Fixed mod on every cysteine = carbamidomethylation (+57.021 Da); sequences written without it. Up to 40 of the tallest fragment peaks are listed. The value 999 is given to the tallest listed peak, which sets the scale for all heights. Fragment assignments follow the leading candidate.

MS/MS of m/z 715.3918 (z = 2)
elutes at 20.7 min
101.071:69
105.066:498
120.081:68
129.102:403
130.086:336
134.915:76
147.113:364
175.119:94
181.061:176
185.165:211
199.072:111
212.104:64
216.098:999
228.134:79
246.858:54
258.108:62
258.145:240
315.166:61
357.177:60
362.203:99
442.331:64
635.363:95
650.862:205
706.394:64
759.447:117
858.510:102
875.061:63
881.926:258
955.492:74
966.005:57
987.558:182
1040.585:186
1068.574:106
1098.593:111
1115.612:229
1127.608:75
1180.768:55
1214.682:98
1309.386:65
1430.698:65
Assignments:
y1 147.11
y3 362.20
y6 759.45
y7 858.51
y8 987.56
y9 1115.61
y10 1214.68
b2 216.10
b3 315.17
b8 955.49
b9 1068.57
y1-H2O 129.10
y1-NH3 130.09
y2-NH3 258.15
y9-NH3 1098.59
b2-NH3 199.07
a9 1040.59
prec-H2O++ 706.39
internal QV 228.13
internal QE 258.11
internal VQE 357.18
imm Q 101.07
Best match: SQVQEVRQLSQK - 0.99
Mods: none | Molecular formula: C59H104N20O21 | Mass error: +0.4 ppm | Species: Mus musculus | Order not fixed by the main ion series: S1-Q2, R7-Q8, S10-Q11

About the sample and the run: Derived from Mus musculus. Experimental condition: treatment: germ-free. The protease here was trypsin. Fragment ions were generated by HCD.